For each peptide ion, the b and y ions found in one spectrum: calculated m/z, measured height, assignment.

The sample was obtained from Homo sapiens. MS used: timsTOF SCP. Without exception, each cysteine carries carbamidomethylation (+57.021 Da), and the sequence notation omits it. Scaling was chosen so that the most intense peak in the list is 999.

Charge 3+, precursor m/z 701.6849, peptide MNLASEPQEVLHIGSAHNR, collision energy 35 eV
[246.091, 964] (b2)
[289.162, 195] (y2)
[359.175, 709] (b3)
[377.701, 310] (y7^2)
[426.221, 156] (y3)
[430.212, 290] (b4)
[497.258, 370] (y4)
[502.773, 469] (y9^2)
[517.244, 29] (b5)
[552.307, 447] (y10^2)
[584.290, 204] (y5)
[641.311, 415] (y6)
[646.286, 230] (b6)
[729.384, 674] (y13^2)
[743.339, 223] (b7)
[754.395, 249] (y7)
[760.382, 109] (b14^2)
[793.905, 306] (y14^2)
[837.421, 999] (y15^2)
[839.417, 233] (b16^2)
[872.940, 792] (y16^2)
[891.454, 147] (y8)
[929.482, 316] (y17^2)
[986.503, 306] (y18^2)
[1004.538, 182] (y9)
[1103.607, 259] (y10)
[1232.649, 175] (y11)

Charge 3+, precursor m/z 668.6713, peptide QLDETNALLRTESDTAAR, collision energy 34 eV
[242.150, 447] (b2)
[418.241, 999] (y4)
[503.749, 821] (y9^2)
[560.291, 736] (y10^2)
[616.833, 776] (y11^2)
[620.300, 657] (y6)
[652.352, 210] (y12^2)
[709.373, 657] (y13^2)
[749.342, 375] (y7)
[759.897, 703] (y14^2)
[772.347, 460] (b7)
[824.418, 453] (y15^2)
[850.390, 598] (y8)
[881.932, 855] (y16^2)

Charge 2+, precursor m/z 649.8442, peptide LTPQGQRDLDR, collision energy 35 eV
[403.230, 999] (y3)
[518.257, 206] (y4)
[781.432, 833] (b7)
[859.438, 696] (y7)
[896.458, 881] (b8)
[1084.549, 460] (y9)
[1124.569, 186] (b10)

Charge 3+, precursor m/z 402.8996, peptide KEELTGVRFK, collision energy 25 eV
[258.145, 766] (b2)
[294.181, 513] (y2)
[354.214, 664] (y6^2)
[387.187, 643] (b3)
[410.756, 999] (y7^2)
[450.282, 540] (y3)
[457.259, 951] (b8^2)
[475.277, 938] (y8^2)
[500.271, 643] (b4)
[530.793, 650] (b9^2)
[539.798, 547] (y9^2)
[549.351, 520] (y4)
[601.319, 561] (b5)
[606.372, 951] (y5)
[707.420, 383] (y6)
[757.409, 260] (b7)
[820.504, 938] (y7)

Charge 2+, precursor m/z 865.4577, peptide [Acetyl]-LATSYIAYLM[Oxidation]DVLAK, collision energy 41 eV
[331.234, 776] (y3)
[430.302, 999] (y4)
[545.329, 196] (y5)
[692.365, 598] (y6)
[1038.551, 178] (b9)
[1039.549, 437] (y9)
[1399.681, 464] (b12)

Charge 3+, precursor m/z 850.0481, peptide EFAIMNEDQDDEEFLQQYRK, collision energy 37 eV
[277.118, 937] (b2)
[348.155, 627] (b3)
[361.701, 813] (y5^2)
[418.243, 739] (y6^2)
[461.239, 633] (b4)
[466.277, 136] (y3)
[491.777, 707] (y7^2)
[592.280, 540] (b5)
[594.336, 422] (y4)
[678.333, 832] (y10^2)
[722.394, 248] (y5)
[735.847, 664] (y11^2)
[799.876, 980] (y12^2)
[835.365, 670] (b7)
[857.389, 453] (y13^2)
[921.911, 639] (y14^2)
[950.392, 292] (b8)
[978.932, 788] (y15^2)
[982.547, 310] (y7)
[1044.452, 583] (y16^2)
[1100.994, 192] (y17^2)
[1136.513, 999] (y18^2)

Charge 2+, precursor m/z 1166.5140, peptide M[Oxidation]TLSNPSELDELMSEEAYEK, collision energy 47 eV
[276.155, 518] (y2)
[362.174, 553] (b3)
[439.219, 999] (y3)
[449.206, 535] (b4)
[510.256, 196] (y4)
[563.249, 749] (b5)
[639.298, 440] (y5)
[660.302, 434] (b6)
[768.341, 642] (y6)
[855.373, 190] (y7)
[876.377, 208] (b8)
[986.414, 363] (y8)
[989.461, 184] (b9)
[1099.498, 339] (y9)
[1228.540, 125] (y10)
[1456.651, 458] (y12)

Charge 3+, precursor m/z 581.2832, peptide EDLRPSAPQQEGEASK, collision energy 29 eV
[305.182, 572] (y3)
[433.722, 168] (b8^2)
[434.225, 877] (y4)
[438.707, 846] (y8^2)
[487.233, 946] (y9^2)
[491.246, 739] (y5)
[497.751, 938] (b9^2)
[514.262, 999] (b4)
[620.289, 488] (y6)
[748.347, 915] (y7)
[769.384, 465] (b7)
[806.900, 640] (y15^2)
[876.406, 435] (y8)
[973.458, 420] (y9)
[994.495, 564] (b9)

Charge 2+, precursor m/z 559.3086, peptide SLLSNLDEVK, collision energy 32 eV
[314.207, 548] (b3)
[375.224, 269] (y3)
[401.239, 553] (b4)
[490.251, 897] (y4)
[603.335, 236] (y5)
[717.378, 124] (y6)
[804.410, 999] (y7)
[917.494, 908] (y8)

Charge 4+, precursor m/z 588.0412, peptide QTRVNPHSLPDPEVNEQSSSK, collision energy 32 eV
[321.177, 142] (y3)
[408.209, 358] (y4)
[417.222, 520] (b7^2)
[460.738, 999] (b8^2)
[485.283, 201] (b4)
[517.281, 455] (b9^2)
[536.267, 263] (y5)
[552.762, 257] (y10^2)
[599.326, 431] (b5)
[623.320, 881] (b11^2)
[665.310, 239] (y6)
[671.847, 216] (b12^2)
[736.368, 171] (b13^2)
[779.353, 281] (y7)
[785.902, 307] (b14^2)
[833.438, 296] (b7)
[842.924, 254] (b15^2)
[878.421, 151] (y8)
[920.470, 80] (b8)
[1007.464, 177] (y9)
[1033.554, 257] (b9)
[1104.517, 139] (y10)

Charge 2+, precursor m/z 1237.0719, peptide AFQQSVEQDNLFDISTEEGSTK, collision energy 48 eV
[335.193, 834] (y3)
[347.171, 999] (b3)
[392.214, 599] (y4)
[475.230, 582] (b4)
[521.257, 704] (y5)
[562.262, 739] (b5)
[650.299, 712] (y6)
[661.330, 791] (b6)
[751.347, 443] (y7)
[790.373, 599] (b7)
[838.379, 400] (y8)
[951.463, 495] (y9)
[1033.458, 695] (b9)
[1066.490, 617] (y10)
[1213.558, 530] (y11)
[1635.765, 174] (b14)